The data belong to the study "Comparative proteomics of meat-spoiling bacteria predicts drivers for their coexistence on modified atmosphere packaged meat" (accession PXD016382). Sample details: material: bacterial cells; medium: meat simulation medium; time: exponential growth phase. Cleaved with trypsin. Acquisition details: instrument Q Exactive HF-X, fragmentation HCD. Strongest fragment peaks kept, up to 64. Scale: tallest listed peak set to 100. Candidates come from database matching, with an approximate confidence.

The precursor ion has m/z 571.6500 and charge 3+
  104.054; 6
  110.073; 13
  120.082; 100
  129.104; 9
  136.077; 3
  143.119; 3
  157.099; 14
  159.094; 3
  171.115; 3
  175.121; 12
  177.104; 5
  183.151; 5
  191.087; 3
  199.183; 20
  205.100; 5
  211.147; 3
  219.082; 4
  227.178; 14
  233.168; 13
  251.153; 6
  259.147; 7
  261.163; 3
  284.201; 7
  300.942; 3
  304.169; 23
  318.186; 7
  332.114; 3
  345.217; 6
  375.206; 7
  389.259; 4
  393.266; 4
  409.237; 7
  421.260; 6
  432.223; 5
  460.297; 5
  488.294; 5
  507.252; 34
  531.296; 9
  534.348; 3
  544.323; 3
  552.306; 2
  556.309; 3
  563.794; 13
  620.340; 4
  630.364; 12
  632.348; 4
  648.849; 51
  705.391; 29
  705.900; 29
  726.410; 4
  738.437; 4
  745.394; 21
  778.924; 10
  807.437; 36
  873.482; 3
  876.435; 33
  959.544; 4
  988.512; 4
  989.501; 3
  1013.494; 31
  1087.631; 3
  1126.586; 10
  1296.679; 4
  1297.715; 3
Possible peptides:
  VGFLGLLHMDVVQER - confident
Modified residues: none | Chemical formula: C77H125N21O21S | Calculated mass: 1711.9080 Da | Mass error: +11.8 ppm | Measured neutral mass: 1711.928 Da | Order taken from the database: none
Assignments: 104.054 = imm(M), 110.073 = imm(H), 120.082 = imm(F), 129.104 = a2, 143.119 = internal LG-CO, 157.099 = b2, 171.115 = internal LG, 175.121 = y1, 177.104 = internal GF-CO, 199.183 = internal LL-CO, 205.100 = internal GF, 227.178 = internal LL, 233.168 = internal FL-CO, 251.153 = internal LH, 261.163 = internal FL, 284.201 = internal LGL, 304.169 = b3, 318.186 = internal GFL, 375.206 = internal GFLG, 421.260 = internal GLLH, 432.223 = y3, 507.252 = y8²⁺, 531.296 = y4, 563.794 = y9²⁺, 620.340 = y10²⁺, 630.364 = y5, 648.849 = y11²⁺, 705.391 = b13²⁺, 745.394 = y6, 778.924 = y13²⁺, 807.437 = y14²⁺, 876.435 = y7, 1013.494 = y8, 1126.586 = y9, 1296.679 = y11